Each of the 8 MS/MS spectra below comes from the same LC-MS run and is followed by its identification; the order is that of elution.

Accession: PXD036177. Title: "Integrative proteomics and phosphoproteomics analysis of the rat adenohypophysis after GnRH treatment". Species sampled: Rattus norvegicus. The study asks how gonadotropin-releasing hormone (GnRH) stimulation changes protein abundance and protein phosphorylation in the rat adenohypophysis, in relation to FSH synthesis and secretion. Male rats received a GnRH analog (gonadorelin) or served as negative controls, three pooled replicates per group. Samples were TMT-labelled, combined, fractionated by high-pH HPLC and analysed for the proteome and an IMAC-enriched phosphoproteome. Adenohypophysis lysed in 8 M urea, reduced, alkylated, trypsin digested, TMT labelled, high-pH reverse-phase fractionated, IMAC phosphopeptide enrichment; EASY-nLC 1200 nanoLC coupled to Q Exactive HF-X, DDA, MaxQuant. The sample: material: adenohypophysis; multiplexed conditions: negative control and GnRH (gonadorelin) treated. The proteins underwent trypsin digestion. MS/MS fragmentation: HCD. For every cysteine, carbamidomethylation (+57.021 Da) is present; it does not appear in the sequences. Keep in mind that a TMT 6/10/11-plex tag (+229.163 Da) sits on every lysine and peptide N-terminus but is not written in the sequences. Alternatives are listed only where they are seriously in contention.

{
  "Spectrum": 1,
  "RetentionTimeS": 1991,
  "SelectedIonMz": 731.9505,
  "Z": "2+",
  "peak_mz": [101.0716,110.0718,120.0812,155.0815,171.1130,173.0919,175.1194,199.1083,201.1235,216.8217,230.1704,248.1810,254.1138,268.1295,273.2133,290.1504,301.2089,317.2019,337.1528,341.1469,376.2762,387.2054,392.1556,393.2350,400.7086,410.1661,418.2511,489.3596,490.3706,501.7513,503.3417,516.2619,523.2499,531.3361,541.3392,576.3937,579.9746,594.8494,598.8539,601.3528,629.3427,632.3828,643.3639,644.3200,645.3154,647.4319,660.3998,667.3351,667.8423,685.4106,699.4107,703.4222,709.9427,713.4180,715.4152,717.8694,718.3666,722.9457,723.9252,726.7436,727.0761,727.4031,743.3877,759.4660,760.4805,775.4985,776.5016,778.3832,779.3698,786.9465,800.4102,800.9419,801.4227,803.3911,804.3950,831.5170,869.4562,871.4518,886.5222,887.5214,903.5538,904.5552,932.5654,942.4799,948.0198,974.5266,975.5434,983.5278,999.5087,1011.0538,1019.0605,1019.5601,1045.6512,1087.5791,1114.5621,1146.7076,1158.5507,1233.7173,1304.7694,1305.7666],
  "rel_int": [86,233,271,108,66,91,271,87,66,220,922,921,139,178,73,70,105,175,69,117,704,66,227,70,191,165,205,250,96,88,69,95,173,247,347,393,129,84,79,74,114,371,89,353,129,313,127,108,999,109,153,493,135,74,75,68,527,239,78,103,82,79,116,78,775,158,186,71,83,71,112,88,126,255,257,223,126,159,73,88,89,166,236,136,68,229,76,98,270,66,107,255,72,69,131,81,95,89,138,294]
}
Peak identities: 376.28 y1+, 489.36 y2+, 576.39 y3+, 760.48 y5+, 831.52 y6+, 932.57 y7+, 1045.65 y8+, 1146.71 y9+, 317.20 b1+, 418.25 b2+, 531.34 b3+, 632.38 b4+, 703.42 b5+, 685.41 b5-H2O+, 503.34 a3+, 722.95 p-H2O++, 230.17 cleaved tag
Sequence: STLTAPSSLK
Chance of being right: 99%

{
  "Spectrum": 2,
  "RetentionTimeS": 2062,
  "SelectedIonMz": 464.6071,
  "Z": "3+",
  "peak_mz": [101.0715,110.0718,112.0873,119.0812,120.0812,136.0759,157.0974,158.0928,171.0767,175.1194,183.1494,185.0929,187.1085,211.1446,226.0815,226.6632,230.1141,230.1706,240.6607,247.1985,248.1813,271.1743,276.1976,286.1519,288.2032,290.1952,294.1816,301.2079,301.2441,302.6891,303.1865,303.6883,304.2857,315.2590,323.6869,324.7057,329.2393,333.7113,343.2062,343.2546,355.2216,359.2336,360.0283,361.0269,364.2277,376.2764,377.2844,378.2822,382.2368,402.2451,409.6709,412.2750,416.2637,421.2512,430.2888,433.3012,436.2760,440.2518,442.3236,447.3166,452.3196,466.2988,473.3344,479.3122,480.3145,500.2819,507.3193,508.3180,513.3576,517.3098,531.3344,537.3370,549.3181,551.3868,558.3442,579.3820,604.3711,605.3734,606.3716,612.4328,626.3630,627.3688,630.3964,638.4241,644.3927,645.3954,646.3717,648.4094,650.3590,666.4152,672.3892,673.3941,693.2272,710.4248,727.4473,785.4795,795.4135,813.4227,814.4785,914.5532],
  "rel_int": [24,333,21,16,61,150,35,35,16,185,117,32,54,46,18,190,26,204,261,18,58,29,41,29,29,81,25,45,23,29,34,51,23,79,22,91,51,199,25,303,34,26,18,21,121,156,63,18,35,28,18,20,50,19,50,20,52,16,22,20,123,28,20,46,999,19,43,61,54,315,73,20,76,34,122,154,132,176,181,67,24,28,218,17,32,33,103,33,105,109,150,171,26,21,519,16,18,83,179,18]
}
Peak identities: 175.12 y1+, 402.25 y3+, 549.32 y4+, 650.36 y5+, 813.42 y6+, 343.25 b1+, 480.31 b2+, 240.66 b2++, 579.38 b3+, 290.20 b3++, 158.09 y1-NH3+, 286.15 y2-NH3+, 795.41 y6-H2O+, 315.26 a1+, 452.32 a2+, 551.39 a3+, 101.07 imm Q, 110.07 imm H, 112.09 imm R-NH3, 120.08 imm F, 136.08 imm Y, 230.17 cleaved tag
Sequence: IHVYTFVQR
Chance of being right: 99%
Probable second peptide in the scan: LHVSPLTQIR/3 at m/z 464.96, with 288.20 y2+, 416.26 y3+, 517.31 y4+, 630.40 y5+, 666.42 b4+, 727.45 y6+, 814.48 y7+

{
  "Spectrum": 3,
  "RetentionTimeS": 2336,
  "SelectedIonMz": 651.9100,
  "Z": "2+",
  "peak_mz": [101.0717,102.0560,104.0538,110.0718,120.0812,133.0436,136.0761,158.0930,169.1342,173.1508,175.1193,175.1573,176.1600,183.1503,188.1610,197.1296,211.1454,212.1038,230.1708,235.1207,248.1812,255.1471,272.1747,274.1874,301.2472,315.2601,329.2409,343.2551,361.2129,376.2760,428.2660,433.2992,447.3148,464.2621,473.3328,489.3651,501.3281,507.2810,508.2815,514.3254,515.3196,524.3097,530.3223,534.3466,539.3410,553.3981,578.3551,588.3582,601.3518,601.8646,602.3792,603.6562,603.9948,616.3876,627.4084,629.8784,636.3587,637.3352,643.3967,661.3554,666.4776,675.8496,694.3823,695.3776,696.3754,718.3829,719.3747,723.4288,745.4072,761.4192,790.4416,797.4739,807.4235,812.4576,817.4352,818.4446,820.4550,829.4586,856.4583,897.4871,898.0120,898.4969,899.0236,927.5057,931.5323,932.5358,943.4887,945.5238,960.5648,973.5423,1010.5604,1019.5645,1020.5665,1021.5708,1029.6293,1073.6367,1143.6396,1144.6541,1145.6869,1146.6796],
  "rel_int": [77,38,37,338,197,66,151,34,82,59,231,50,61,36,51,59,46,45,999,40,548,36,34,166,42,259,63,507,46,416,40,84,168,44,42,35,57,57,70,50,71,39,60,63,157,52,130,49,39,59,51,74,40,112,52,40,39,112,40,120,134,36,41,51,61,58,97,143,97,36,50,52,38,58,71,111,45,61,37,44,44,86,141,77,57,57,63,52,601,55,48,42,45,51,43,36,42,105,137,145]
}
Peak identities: 175.12 y1+, 274.19 y2+, 960.56 y8+, 343.26 b1+, 553.40 b3+, 666.48 b4+, 1029.63 b7+, 515.32 b7++, 158.09 y1-NH3+, 315.26 a1+, 643.40 p-NH3++, 102.06 imm E, 110.07 imm H, 230.17 cleaved tag
Sequence: LPLLPHEVR
Chance of being right: 90%

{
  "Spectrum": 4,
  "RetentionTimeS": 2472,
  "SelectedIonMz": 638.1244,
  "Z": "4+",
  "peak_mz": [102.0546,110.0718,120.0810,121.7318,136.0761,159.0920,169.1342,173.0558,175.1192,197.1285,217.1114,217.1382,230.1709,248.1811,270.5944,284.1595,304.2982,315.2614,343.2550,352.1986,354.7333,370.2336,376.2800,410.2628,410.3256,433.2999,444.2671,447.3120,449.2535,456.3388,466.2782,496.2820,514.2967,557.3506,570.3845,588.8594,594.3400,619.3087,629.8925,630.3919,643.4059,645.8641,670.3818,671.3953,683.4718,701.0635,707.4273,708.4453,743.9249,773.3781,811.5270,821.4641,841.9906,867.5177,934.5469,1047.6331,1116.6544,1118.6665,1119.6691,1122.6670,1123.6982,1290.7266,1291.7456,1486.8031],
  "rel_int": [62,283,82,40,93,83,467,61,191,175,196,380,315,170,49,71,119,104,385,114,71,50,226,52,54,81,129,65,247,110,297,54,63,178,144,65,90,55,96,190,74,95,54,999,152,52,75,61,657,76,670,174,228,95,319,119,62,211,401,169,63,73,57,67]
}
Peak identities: 175.12 y1+, 1116.65 y8+, 1290.73 y10+, 645.86 y10++, 743.92 y12++, 496.28 y12+++, 841.99 y14++, 444.27 b2+, 557.35 b3+, 671.40 b4+, 867.52 b6+, 284.16 int(PVS), 230.17 cleaved tag
Sequence: DVLNPVPVPVSSPTTTKPSR
Chance of being right: 90%
Probable second peptide in the scan: LLNIQPPPR/2 at m/z 638.90, with 456.34 b2+, 466.28 y4+, 570.38 b3+, 594.34 y5+, 811.53 b5+, 821.46 y7+, 934.55 y8+

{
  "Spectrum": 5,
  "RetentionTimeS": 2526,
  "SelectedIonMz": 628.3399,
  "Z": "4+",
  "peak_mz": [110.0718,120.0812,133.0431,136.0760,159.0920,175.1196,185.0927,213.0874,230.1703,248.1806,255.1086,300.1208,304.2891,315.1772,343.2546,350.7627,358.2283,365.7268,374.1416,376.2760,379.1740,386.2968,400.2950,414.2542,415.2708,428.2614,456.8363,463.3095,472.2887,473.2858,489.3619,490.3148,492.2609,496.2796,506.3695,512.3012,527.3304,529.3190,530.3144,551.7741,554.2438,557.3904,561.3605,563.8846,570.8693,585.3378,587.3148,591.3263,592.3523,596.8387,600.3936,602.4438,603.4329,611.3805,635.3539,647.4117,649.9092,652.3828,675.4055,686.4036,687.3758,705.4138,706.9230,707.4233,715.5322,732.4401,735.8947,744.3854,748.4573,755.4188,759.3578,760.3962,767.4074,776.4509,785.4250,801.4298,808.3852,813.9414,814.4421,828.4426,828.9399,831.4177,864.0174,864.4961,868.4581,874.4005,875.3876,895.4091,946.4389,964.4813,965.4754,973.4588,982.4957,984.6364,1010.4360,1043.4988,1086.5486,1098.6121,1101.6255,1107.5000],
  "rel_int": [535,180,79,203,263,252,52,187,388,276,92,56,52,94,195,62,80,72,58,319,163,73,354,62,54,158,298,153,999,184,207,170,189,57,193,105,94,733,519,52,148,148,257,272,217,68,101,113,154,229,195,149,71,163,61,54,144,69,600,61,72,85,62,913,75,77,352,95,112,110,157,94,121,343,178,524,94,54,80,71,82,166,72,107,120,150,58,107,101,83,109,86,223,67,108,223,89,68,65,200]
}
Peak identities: 376.28 y1+, 463.31 y2+, 592.35 y3+, 755.42 y4+, 358.23 b1+, 415.27 b3++, 585.34 b6++, 735.89 b8++, 785.43 b9++, 136.08 imm Y, 159.09 imm W, 230.17 cleaved tag
Sequence: QNKPENWDVWYESK
Chance of being right: 90%

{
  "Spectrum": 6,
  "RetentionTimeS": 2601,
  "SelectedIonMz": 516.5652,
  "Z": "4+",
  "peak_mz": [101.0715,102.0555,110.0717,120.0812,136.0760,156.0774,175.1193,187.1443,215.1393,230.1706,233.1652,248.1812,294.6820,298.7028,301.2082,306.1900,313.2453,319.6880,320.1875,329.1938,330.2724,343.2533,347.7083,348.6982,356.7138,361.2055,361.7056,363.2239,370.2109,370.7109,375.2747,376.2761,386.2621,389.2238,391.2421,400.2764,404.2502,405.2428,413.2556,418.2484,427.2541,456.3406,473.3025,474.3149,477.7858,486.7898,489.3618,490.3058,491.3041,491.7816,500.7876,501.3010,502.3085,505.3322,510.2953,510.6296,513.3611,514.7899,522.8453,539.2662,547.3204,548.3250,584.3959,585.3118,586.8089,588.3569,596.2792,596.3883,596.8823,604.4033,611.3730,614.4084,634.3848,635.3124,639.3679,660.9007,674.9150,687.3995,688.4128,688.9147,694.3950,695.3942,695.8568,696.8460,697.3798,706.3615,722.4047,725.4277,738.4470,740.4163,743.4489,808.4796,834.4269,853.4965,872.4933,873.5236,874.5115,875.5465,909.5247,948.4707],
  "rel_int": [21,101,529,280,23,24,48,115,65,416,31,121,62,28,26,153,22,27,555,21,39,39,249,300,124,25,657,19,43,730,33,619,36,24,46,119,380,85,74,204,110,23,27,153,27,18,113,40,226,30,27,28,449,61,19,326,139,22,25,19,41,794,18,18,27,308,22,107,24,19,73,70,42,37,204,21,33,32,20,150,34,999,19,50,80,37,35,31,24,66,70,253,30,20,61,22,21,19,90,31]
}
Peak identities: 376.28 y1+, 491.30 y2+, 588.36 y3+, 294.68 y3++, 522.85 y5++, 660.90 y7++, 725.43 y8++, 301.21 b1+, 400.28 b2+, 513.36 b3+, 614.41 b4+, 743.45 b5+, 872.49 b6+, 688.91 b8++, 738.45 b9++, 102.06 imm E, 120.08 imm F, 230.17 cleaved tag
Sequence: AVITEEFKVPDK
Chance of being right: 99%

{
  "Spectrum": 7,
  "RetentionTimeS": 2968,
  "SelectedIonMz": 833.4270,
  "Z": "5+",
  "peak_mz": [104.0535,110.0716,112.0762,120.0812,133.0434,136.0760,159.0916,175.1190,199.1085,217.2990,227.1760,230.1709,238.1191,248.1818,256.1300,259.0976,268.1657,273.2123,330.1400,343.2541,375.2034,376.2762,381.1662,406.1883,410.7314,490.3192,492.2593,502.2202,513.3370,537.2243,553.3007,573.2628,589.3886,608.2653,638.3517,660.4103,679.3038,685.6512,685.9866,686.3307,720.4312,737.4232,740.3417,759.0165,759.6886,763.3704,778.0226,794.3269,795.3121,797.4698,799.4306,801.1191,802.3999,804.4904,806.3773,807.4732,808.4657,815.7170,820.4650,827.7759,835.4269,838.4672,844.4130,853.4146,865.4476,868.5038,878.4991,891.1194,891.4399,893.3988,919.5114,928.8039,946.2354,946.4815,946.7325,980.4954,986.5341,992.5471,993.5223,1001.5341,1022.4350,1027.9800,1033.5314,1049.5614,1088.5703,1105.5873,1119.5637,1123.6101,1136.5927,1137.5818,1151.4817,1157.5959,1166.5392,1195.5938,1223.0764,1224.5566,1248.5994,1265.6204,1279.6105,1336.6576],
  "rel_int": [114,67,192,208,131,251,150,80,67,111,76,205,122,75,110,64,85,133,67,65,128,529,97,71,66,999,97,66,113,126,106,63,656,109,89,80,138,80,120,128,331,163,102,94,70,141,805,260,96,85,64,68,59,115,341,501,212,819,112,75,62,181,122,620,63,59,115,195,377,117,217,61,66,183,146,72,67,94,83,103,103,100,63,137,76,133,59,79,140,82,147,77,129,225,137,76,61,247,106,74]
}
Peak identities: 376.28 y1+, 490.32 y2+, 589.39 y3+, 720.43 y4+, 807.47 y5+, 878.50 y6+, 992.55 y7+, 1049.56 y8+, 1136.59 y9+, 865.45 b5+, 1027.98 b15++, 685.65 b15+++, 759.02 b17+++, 1166.54 b18++, 778.02 b18+++, 1223.08 b19++, 815.72 b19+++, 1279.61 b20++, 853.41 b20+++, 891.12 b21+++, 928.80 b22+++, 1119.56 b29+++, 227.18 int(LL), 330.14 int(ASGN), 104.05 imm M, 110.07 imm H, 120.08 imm F, 133.04 imm C(cam), 136.08 imm Y, 230.17 cleaved tag, 685.99 b15+++ M+1
Sequence: CQFSLAQECLHHAQDYGGLLLLATASGNASMVNK
Chance of being right: 99%

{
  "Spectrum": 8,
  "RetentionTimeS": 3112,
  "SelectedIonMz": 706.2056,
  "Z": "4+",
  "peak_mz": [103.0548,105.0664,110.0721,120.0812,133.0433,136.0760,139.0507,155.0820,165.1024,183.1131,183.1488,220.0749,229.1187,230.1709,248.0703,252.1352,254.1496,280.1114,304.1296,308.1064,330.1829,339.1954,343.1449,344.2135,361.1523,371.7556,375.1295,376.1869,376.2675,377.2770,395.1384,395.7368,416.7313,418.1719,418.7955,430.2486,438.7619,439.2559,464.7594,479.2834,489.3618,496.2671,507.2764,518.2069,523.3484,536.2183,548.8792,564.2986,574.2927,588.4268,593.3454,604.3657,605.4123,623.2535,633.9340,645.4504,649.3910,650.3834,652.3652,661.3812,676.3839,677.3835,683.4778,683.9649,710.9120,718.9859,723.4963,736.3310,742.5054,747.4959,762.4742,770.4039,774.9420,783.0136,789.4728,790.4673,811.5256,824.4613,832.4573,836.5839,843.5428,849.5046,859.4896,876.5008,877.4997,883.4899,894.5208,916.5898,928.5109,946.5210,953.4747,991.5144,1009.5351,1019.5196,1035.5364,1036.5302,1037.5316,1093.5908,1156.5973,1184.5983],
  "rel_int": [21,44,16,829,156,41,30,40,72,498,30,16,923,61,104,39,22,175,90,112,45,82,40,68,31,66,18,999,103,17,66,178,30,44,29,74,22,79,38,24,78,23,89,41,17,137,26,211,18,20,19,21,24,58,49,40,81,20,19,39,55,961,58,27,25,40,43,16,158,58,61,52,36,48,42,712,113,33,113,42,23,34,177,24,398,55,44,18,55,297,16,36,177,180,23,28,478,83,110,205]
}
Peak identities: 489.36 y2+, 588.43 y3+, 645.45 y4+, 742.51 y5+, 371.76 y5++, 843.54 y6+, 548.88 b6++, 605.41 b7++, 633.93 b8++, 718.99 b10++, 747.50 b11++, 783.01 b12++, 811.53 b13++, 916.59 b15++, 120.08 imm F, 230.17 cleaved tag
Sequence: LKPSVIIGVAGAGPLFTPGVIK
Chance of being right: 90%